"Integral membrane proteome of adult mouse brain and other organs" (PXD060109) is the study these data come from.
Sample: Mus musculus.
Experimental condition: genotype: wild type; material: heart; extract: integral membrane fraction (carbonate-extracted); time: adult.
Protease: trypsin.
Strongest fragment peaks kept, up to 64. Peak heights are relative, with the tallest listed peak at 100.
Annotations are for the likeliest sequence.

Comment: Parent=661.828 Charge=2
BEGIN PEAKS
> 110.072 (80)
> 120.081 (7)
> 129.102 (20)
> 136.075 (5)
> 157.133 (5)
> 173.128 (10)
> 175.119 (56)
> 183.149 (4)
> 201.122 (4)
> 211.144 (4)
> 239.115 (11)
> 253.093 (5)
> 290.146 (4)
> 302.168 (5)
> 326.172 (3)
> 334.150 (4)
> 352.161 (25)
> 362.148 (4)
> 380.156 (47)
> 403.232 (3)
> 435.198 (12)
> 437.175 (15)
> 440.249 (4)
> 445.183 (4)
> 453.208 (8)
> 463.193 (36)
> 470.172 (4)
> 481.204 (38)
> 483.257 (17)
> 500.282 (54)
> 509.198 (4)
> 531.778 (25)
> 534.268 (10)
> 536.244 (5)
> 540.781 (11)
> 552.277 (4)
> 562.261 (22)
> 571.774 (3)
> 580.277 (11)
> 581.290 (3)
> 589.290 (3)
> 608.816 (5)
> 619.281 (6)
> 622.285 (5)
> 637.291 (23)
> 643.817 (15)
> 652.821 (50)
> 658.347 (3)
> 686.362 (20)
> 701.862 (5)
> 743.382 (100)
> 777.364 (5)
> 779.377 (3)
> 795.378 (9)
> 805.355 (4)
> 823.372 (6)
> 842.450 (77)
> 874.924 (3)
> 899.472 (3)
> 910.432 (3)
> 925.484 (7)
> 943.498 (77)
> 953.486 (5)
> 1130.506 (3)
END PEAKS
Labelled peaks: 175.119 y1; 290.146 y2; 403.232 y3; 500.282 y4; 686.362 y5; 743.382 y6; 842.450 y7; 943.498 y8; 540.781 y9^2; 380.156 b3; 481.204 b4; 580.277 b5; 637.291 b6; 823.372 b7; 483.257 y4-NH3; 925.484 y8-H2O; 531.778 y9-H2O^2; 589.290 y10-H2O^2; 362.148 b3-H2O; 463.193 b4-H2O; 562.261 b5-H2O; 619.281 b6-H2O; 805.355 b7-H2O; 352.161 a3; 453.208 a4; 552.277 a5; 795.378 a7; 652.821 precursor-H2O^2; 173.128 int TV-CO; 183.149 int PL-CO; 201.122 int TV; 211.144 int PL; 239.115 int HT; 253.093 int DH; 326.172 int PLD; 110.072 Imm-H
Leading candidate: [Formyl]-VDHTVGWPLDR
Assignment confidence: 90%
Modified residues: formylation on the N-terminus | Molecular formula: C59H87N17O18 | Theoretical neutral mass: 1321.6415 Da | Matched intensity: 84% | Bond coverage: 9 of 10 | Protein match: Electron transfer flavoprotein-ubiquinone oxidoreductase, mitochondrial (Etfdh, Q921G7) | Protein positions: 290-300 | Organism: Mus musculus | Observed mass: 1321.641 Da